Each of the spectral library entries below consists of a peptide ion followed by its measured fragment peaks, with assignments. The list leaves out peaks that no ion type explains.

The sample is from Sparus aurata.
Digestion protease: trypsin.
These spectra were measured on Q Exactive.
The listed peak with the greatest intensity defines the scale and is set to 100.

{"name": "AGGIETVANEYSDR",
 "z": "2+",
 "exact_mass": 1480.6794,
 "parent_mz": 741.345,
 "peak_list": [[102.055, 8, "E immonium"], [129.065, 10, "b(2)"], [136.075, 14, "Y immonium"], [143.117, 28, "GI-CO internal"], [171.112, 10, "GI internal"], [175.118, 35, "y(1)"], [183.112, 6, "TV-H2O internal"], [186.086, 28, "b(3)"], [201.122, 4, "TV internal"], [213.086, 10, "ET-H2O internal"], [215.138, 4, "IE-CO internal"], [228.133, 14, "GGI internal"], [231.096, 10, "ET internal"], [243.132, 6, "IE internal"], [244.092, 4, "NE internal"], [271.175, 58, "a(4)"], [299.170, 22, "b(4)"], [315.128, 9, "ANE internal"], [357.174, 6, "GGIE internal"], [377.175, 10, "y(3)"], [400.216, 10, "a(5)"], [428.212, 7, "b(5)"], [501.264, 4, "a(6)"], [511.249, 10, "b(6)-H2O"], [529.259, 5, "b(6)"], [540.237, 22, "y(4)"], [610.317, 9, "b(7)-H2O"], [669.278, 10, "y(5)"], [783.322, 31, "y(6)"], [837.330, 6, "y(7)-NH3"], [854.358, 100, "y(7)"], [953.425, 43, "y(8)"], [1054.473, 63, "y(9)"], [1165.502, 15, "y(10)-H2O"], [1183.516, 58, "y(10)"]]}
Confidence: almost certain

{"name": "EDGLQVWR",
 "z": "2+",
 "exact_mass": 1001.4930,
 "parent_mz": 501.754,
 "peak_list": [[72.081, 11, "V immonium"], [84.045, 17, "E-H2O immonium"], [86.097, 100, "L/I immonium"], [88.040, 2, "D immonium"], [101.071, 15, "Q immonium"], [102.055, 20, "a(1)"], [112.087, 1, "R-NH3 immonium"], [143.118, 13, "GL-CO internal"], [158.092, 3, "y(1)-NH3"], [159.091, 5, "W immonium"], [171.112, 5, "GL internal"], [175.118, 31, "y(1)"], [200.139, 2, "QV-CO internal"], [217.081, 7, "a(2)"], [227.065, 20, "b(2)-H2O"], [228.133, 2, "QV internal"], [242.149, 3, "LQ internal"], [245.076, 5, "b(2)"], [284.087, 6, "b(3)-H2O"], [286.138, 1, "DGL internal"], [286.154, 1, "y(4)-NH3 2+"], [299.171, 3, "GLQ internal"], [302.097, 8, "b(3)"], [344.170, 7, "y(2)-NH3"], [361.197, 39, "y(2)"], [397.170, 7, "b(4)-H2O"], [414.196, 3, "DGLQ internal"], [460.265, 39, "y(3)"], [525.229, 3, "b(5)-H2O"], [570.313, 4, "y(4)-H2O"], [571.296, 18, "y(4)-NH3"], [588.323, 45, "y(4)"], [701.406, 4, "y(5)"], [758.428, 17, "y(6)"], [873.454, 4, "y(7)"]]}
Confidence: almost certain

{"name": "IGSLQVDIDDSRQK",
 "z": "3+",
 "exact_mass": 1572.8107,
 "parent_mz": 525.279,
 "peak_list": [[129.102, 60, "y(1)-H2O"], [130.086, 32, "y(1)-NH3"], [143.117, 81, "a(2)"], [147.112, 55, "y(1)"], [171.112, 70, "b(2)"], [240.133, 50, "b(3)-H2O"], [258.143, 44, "b(3)"], [275.170, 21, "y(2)"], [329.180, 14, "SLQ internal"], [386.201, 26, "GSLQ internal"], [431.223, 18, "y(7) 2+"], [488.736, 12, "y(8) 2+"], [518.302, 45, "y(4)"], [538.268, 16, "y(9) 2+"], [593.293, 27, "y(10)-H2O 2+"], [593.788, 43, "y(10)-NH3 2+"], [602.297, 22, "y(10) 2+"], [633.327, 33, "y(5)"], [658.840, 20, "y(11) 2+"], [721.860, 11, "y(13)-H2O 2+"], [730.866, 50, "y(13) 2+"], [748.353, 63, "y(6)"], [861.438, 41, "y(7)"], [976.463, 100, "y(8)"], [1075.530, 62, "y(9)"], [1186.566, 13, "y(10)-NH3"], [1203.593, 13, "y(10)"]]}
Confidence: almost certain

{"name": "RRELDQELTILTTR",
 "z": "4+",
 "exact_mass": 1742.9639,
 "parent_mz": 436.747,
 "peak_list": [[157.107, 2, "b(2) 2+"], [158.091, 8, "y(1)-NH3"], [175.118, 31, "y(1)"], [187.143, 14, "LT-CO internal"], [197.127, 9, "LT-H2O internal"], [199.179, 6, "IL-CO internal"], [203.101, 3, "TT internal"], [215.138, 11, "LT internal"], [225.122, 2, "EL-H2O internal"], [227.174, 3, "IL internal"], [243.132, 2, "EL internal"], [245.652, 4, "y(4) 2+"], [258.107, 2, "QE internal"], [259.138, 8, "y(2)-NH3"], [276.165, 11, "y(2)"], [313.207, 2, "b(2)"], [335.683, 49, "b(5) 2+"], [360.185, 4, "y(3)-NH3"], [377.212, 69, "y(3)"], [381.201, 8, "b(9) 3+"], [391.199, 3, "b(6)-NH3 2+"], [399.712, 21, "b(6) 2+"], [400.253, 7, "y(7)-H2O 2+"], [455.720, 5, "b(7)-NH3 2+"], [464.233, 100, "b(7) 2+"], [472.285, 10, "y(4)-H2O"], [490.296, 77, "y(4)"], [520.775, 31, "b(8) 2+"], [538.308, 2, "b(4)-NH3"], [562.293, 65, "b(9)-H2O 2+"], [571.298, 44, "b(9) 2+"], [585.368, 2, "y(5)-H2O"], [603.379, 18, "y(5)"], [618.834, 4, "b(10)-H2O 2+"], [619.334, 4, "b(10)-H2O 2+ isotope"], [627.841, 10, "b(10) 2+"], [653.333, 6, "b(5)-NH3"], [670.358, 9, "b(5)"], [686.418, 3, "y(6)-H2O"], [704.425, 13, "y(6)"], [910.436, 3, "b(7)-NH3"]]}
Confidence: almost certain

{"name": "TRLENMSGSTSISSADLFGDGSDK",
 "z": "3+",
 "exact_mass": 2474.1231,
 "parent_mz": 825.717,
 "peak_list": [[406.192, 45, "y(4)"], [578.237, 82, "y(6)"], [725.306, 66, "y(7)"], [745.362, 23, "b(6)"], [832.397, 32, "b(7)"], [889.415, 40, "b(8)"], [953.416, 59, "y(9)"], [958.440, 22, "b(9)-H2O"], [976.443, 23, "b(9)"], [1024.452, 20, "y(10)"], [1026.472, 40, "b(20)-H2O 2+"], [1077.492, 29, "b(10)"], [1093.484, 17, "y(11)-H2O"], [1111.486, 53, "y(11)"], [1146.507, 55, "b(11)-H2O"], [1164.526, 44, "b(11)"], [1198.515, 100, "y(12)"], [1249.612, 19, "a(12)"], [1277.604, 27, "b(12)"]]}
Confidence: almost certain